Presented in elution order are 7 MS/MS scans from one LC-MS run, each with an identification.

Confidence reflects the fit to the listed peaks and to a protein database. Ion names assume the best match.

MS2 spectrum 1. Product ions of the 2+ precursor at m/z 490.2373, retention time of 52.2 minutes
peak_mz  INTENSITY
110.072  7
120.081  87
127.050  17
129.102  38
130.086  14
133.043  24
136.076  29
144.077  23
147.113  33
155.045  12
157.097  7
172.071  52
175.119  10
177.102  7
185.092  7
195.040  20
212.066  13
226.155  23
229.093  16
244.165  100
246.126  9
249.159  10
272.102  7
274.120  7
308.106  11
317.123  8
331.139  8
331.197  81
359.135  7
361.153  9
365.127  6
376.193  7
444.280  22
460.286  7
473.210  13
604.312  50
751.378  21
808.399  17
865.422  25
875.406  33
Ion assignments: 147.11: y1; 244.17: y2; 331.20: y3; 444.28: y4; 604.31: y5; 751.38: y6; 376.19: y6(2+); 808.40: y7; 865.42: y8; 172.07: b2; 229.09: b3; 129.10: y1-H2O; 130.09: y1-NH3; 226.16: y2-H2O; 155.05: b2-NH3; 212.07: b3-NH3; 359.14: b4-NH3; 144.08: a2; 157.10: internal-SP-CO; 185.09: internal-SP; 246.13: internal-C[Carbamidomethyl]I-CO; 274.12: internal-C[Carbamidomethyl]I; 308.11: internal-FC[Carbamidomethyl]; 361.15: internal-C[Carbamidomethyl]IS; 365.13: internal-GFC[Carbamidomethyl]; 120.08: imm. F; 133.04: imm. C(cam)
Call: NGGFC[Carbamidomethyl]ISPK
Est. probability: 0.99
Competing matches: none
Monoisotopic mass: 978.4593 Da; Observed mass: 978.460 Da

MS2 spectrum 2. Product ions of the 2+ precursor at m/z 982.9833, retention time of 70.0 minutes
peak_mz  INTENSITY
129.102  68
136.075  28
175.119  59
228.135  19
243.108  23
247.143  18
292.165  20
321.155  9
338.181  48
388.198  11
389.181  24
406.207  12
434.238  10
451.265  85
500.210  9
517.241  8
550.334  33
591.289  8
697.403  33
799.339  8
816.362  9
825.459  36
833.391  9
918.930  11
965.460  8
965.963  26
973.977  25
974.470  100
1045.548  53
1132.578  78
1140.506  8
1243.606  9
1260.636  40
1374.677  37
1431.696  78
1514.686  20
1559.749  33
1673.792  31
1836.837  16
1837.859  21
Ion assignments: 175.12: y1; 338.18: y2; 451.27: y3; 550.33: y4; 697.40: y5; 825.46: y6; 1045.55: y8; 1132.58: y9; 1260.64: y10; 1374.68: y11; 1431.70: y12; 1559.75: y13; 1673.79: y14; 1836.84: y15; 918.93: y15(2+); 292.17: b2; 406.21: b3; 591.29: b5; 833.39: b7; 1140.51: b10; 1514.69: b13; 321.16: y2-NH3; 434.24: y3-NH3; 1243.61: y10-NH3; 388.20: b3-H2O; 389.18: b3-NH3; 517.24: b4-NH3; 816.36: b7-NH3; 973.98: prec-H2O(2+); 974.47: prec-NH3(2+); 243.11: internal-NQ; 247.14: internal-FV; 136.08: imm. Y
Call: KYNQGNQSGYQFVLYR
Est. probability: 0.99
Competing matches: none
Monoisotopic mass: 1963.9541 Da; Observed mass: 1963.952 Da

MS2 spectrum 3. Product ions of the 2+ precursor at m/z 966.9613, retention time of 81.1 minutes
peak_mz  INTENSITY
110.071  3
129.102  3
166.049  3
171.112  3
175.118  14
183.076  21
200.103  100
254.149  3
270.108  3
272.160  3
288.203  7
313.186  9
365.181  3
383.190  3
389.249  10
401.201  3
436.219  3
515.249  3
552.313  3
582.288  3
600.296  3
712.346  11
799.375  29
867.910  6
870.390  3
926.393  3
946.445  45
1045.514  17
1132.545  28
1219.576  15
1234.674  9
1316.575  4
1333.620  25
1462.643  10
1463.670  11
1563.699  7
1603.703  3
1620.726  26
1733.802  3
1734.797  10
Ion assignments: 175.12: y1; 288.20: y2; 389.25: y3; 552.31: y4; 712.35: y5; 799.38: y6; 946.45: y7; 1045.51: y8; 1132.55: y9; 1219.58: y10; 1333.62: y11; 1563.70: y13; 1620.73: y14; 1733.80: y15; 200.10: b2; 313.19: b3; 600.30: b6; 1603.70: y14-NH3; 183.08: b2-NH3; 582.29: b6-H2O; 870.39: b9-H2O; 171.11: internal-IG; 254.15: internal-IGT-H2O; 272.16: internal-IGT; 401.20: internal-IGTE
Call: AQIGTENSSVFSC[Carbamidomethyl]YTLR
Est. probability: 0.99
Competing matches: none
Monoisotopic mass: 1931.9047 Da; Observed mass: 1931.908 Da

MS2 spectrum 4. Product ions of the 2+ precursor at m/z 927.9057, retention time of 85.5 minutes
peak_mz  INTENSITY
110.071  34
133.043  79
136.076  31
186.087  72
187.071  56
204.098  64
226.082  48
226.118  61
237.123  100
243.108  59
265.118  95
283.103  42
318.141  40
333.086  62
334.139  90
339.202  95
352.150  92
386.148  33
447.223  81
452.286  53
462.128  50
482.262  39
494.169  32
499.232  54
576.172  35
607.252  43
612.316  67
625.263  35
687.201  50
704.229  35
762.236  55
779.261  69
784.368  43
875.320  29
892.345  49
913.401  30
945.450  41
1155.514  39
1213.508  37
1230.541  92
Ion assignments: 204.10: y2; 318.14: y3; 779.26: y7; 892.35: y8; 1230.54: y11; 265.12: b2; 352.15: b3; 625.26: b5; 186.09: y2-H2O; 187.07: y2-NH3; 762.24: y7-NH3; 875.32: y8-NH3; 1213.51: y11-NH3; 334.14: b3-H2O; 447.22: b4-H2O; 607.25: b5-H2O; 945.45: b8-H2O; 237.12: a2; 226.12: internal-PQ; 243.11: internal-NQ; 333.09: internal-C[Carbamidomethyl]GD; 339.20: internal-PQL; 386.15: internal-C[Carbamidomethyl]PQ; 452.29: internal-PQLL; 462.13: internal-C[Carbamidomethyl]GDE; 499.23: internal-LC[Carbamidomethyl]PQ; 612.32: internal-PQLLC[Carbamidomethyl]; 133.04: imm. C(cam); 136.08: imm. Y
Call: TYSLC[Carbamidomethyl]PQLLC[Carbamidomethyl]GDENQG
Est. probability: 0.90
Competing matches: none
Monoisotopic mass: 1853.7924 Da; Observed mass: 1853.797 Da

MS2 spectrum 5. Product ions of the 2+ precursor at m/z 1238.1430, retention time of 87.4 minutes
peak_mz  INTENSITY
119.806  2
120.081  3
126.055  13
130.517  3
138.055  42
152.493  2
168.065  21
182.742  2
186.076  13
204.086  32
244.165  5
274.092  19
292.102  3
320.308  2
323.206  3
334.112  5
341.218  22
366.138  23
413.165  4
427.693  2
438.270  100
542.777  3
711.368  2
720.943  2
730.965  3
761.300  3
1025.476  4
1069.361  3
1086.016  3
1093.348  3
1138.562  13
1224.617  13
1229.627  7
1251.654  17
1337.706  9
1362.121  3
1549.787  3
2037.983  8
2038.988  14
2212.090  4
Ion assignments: 244.17: y2; 341.22: y3; 438.27: y4; 1224.62: y11; 1337.71: y12; 1025.48: b9; 1138.56: b10; 1251.65: b11; 2037.98: b18; 323.21: y3-H2O; 711.37: b7-NH3; 1229.63: prec-NH3(2+); 413.17: internal-PAED; 120.08: imm. F; 2038.99: b18 isotope
Call: IASLTQNC[Carbamidomethyl]HIIPAEDFVQPPPK
Est. probability: 0.90
Competing matches: none
Monoisotopic mass: 2474.2628 Da; Observed mass: 2474.271 Da

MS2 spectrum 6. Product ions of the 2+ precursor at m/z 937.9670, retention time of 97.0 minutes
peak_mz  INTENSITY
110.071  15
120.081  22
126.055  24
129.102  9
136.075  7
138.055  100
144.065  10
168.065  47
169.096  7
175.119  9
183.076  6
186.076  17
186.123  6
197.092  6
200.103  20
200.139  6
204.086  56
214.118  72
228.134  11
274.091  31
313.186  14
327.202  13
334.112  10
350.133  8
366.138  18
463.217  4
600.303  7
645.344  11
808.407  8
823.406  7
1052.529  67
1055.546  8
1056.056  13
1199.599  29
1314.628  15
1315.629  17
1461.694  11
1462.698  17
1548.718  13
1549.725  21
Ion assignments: 175.12: y1; 645.34: y5; 808.41: y6; 1052.53: y8; 1199.60: y9; 600.30: y9(2+); 1314.63: y10; 1461.69: y11; 1548.72: y12; 214.12: b2; 327.20: b3; 197.09: b2-NH3; 186.12: a2; 200.14: internal-NL-CO; 228.13: internal-NL; 350.13: internal-SFD; 463.22: internal-LSFD; 110.07: imm. H; 120.08: imm. F; 136.08: imm. Y; 1315.63: y10 isotope; 1462.70: y11 isotope; 1549.73: y12 isotope
Call: VNLSFDFPFYGHYLR
Est. probability: 0.99
Competing matches: none
Monoisotopic mass: 1873.9152 Da; Observed mass: 1873.919 Da

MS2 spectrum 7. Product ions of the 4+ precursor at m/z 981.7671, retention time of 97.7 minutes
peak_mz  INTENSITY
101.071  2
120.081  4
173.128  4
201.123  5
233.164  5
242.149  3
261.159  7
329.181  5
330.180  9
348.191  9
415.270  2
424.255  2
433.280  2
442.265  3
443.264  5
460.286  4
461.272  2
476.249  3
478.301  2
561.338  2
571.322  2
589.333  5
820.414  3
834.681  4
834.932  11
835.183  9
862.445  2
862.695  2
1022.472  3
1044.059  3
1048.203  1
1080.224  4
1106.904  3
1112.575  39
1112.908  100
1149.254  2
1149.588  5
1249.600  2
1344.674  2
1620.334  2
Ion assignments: 460.29: y4; 820.41: y8; 1022.47: y10; 1249.60: y12; 1344.67: y24(2+); 1080.22: y30(3+); 1112.58: y31(3+); 261.16: b2; 348.19: b3; 461.27: b4; 589.33: b5; 330.18: b3-H2O; 443.26: b4-H2O; 571.32: b5-H2O; 233.16: a2; 433.28: a4; 561.34: a5; 329.18: internal-SLQ; 476.25: internal-FSLQ; 101.07: imm. Q; 120.08: imm. F; 1112.91: y31(3+) isotope
Call: LFSLQPPSGPVLTVTLYGRLYEKDQVSDASSDLTAR
Est. probability: 0.90
Competing matches: none
Monoisotopic mass: 3923.0316 Da; Observed mass: 3923.039 Da

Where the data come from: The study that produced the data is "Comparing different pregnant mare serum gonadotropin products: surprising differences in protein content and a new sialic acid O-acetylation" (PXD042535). Sample: Equus caballus. The study compares the protein composition and the site-specific N-glycosylation of four commercial pregnant mare serum gonadotropin (equine chorionic gonadotropin) products by proteomics. Each product is one run, analysed for protein identification and glycopeptides. Recorded for this sample: material: pregnant mare serum gonadotropin product; product: company D. enzyme=trypsin. Data acquired on Q Exactive.